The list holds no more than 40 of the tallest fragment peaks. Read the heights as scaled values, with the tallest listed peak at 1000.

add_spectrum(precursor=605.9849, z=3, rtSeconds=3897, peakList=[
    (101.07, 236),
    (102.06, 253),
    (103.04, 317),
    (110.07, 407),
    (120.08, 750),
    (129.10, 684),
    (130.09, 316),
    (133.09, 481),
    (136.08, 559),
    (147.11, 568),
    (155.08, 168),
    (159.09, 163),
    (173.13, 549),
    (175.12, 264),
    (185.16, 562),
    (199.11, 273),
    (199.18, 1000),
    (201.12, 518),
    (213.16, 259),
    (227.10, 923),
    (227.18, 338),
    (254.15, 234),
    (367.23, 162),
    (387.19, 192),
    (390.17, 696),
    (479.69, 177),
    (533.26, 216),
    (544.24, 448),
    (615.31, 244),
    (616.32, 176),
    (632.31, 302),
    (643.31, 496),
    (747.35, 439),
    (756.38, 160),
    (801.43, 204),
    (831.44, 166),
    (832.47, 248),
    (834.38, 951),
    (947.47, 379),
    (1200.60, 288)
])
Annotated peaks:
  147.11 y1
  533.26 y4
  747.35 y6
  834.38 y7
  947.47 y8
  1200.60 y11
  227.18 b2
  616.32 b5
  129.10 y1-H2O
  130.09 y1-NH3
  387.19 y3-H2O
  615.31 y5-NH3
  199.18 a2
  254.15 int PGV
  367.23 int PGVL
  390.17 int PEY
  544.24 int PEYPG
  643.31 int PEYPGV
  101.07 immonium Q
  102.06 immonium E
  136.08 immonium Y
Proposed peptide: LLPEYPGVLSDVQEEK
Estimated confidence: 90%
PTMs: none
Elemental formula: C82H130N18O28
Monoisotopic mass: 1814.9302 Da
Intensity explained: 56%
Cleavages seen: 7 of 15
Taxon: Homo sapiens
Observed mass: 1814.933 Da

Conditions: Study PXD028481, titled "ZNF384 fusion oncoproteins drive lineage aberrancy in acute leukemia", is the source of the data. In terms of species, the sample is from Homo sapiens. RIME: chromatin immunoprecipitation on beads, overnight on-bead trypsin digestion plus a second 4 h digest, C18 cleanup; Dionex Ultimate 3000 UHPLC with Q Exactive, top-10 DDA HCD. Proteolytic enzyme: trypsin. MS instrument: Q Exactive | fragmentation: HCD.